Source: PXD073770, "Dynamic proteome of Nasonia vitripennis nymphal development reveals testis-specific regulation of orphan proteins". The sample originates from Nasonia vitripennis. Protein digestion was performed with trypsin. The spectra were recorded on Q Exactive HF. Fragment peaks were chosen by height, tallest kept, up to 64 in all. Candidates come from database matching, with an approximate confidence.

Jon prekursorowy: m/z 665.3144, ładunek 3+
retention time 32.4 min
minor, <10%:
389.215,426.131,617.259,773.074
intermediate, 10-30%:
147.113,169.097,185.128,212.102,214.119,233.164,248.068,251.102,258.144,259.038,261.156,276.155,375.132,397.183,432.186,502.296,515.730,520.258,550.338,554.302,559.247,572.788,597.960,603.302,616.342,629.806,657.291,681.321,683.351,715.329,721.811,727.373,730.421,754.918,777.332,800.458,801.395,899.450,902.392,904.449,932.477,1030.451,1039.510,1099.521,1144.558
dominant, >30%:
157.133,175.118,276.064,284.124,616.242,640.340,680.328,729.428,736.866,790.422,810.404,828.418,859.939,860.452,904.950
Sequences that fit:
#1 DC(cam)VFITNPDQRDKEEK, 99%
Formula: C83H132N24O31S
Precursor error: +0.1 ppm
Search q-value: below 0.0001
Organism: Nasonia vitripennis
Neutral mass: 1992.921 Da
Marked peaks: y_1 = 147.113, a_2 = 248.068, y_2-18 = 258.144, b_2 = 276.064, y_2 = 276.155, b_3 = 375.132, internal C(cam)VFI = 520.258, y_9^2 = 572.788, y_10^2 = 629.806, y_11^2 = 680.328, y_12^2 = 736.866, y_13-18^2 = 801.395, y_13^2 = 810.404, y_14^2 = 859.939, y_7 = 932.477, y_9 = 1144.558